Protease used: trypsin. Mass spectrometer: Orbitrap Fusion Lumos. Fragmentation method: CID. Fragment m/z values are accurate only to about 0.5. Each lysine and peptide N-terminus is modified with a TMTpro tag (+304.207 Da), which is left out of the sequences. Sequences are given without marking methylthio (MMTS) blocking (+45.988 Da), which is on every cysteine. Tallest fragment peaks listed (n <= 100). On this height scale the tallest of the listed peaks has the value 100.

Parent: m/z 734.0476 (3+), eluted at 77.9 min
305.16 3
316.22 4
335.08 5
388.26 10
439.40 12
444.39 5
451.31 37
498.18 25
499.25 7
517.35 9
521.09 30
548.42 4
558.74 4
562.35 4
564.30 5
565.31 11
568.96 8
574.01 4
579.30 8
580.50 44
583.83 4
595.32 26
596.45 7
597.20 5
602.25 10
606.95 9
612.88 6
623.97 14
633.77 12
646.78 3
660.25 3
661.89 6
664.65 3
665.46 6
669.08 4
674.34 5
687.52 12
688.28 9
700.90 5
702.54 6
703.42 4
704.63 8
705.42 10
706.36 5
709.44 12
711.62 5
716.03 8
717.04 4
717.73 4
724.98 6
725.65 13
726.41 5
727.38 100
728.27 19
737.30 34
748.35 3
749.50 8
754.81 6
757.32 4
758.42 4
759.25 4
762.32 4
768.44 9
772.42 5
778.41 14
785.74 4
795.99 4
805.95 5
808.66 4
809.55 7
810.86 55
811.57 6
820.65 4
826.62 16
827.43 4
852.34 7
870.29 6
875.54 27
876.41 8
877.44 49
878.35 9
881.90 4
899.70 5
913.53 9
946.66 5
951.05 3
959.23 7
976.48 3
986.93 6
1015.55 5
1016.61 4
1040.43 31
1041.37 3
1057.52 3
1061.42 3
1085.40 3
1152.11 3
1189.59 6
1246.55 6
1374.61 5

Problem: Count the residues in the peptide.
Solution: Length: 14 residues.

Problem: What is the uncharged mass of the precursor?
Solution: Evaluating 3 × (m/z − 1.00728) gives 2199.121 Da.

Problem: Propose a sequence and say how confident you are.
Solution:
1. SSGEIVYCGQVFEK (prob. 99%)

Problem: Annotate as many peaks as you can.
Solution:
y3: 727.38
b12++: 810.86
b6: 877.44
y2 or y7++: 580.50
y1: 451.31
b11++: 737.30
b7: 1040.43
b7++: 521.09
b13++: 875.54
b8++: 595.32
y3 isotope: 728.27
y4: 826.62
b9++: 623.97
b5: 778.41
y3-H2O: 709.44
b6++: 439.40
y10++: 768.44
b6 isotope: 878.35
b4: 665.46
b9: 1246.55
b8: 1189.59
b10: 1374.61
y4 isotope: 827.43
y2-H2O: 562.35
b7 isotope: 1041.37

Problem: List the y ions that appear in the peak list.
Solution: y1, y3, y4 and y10.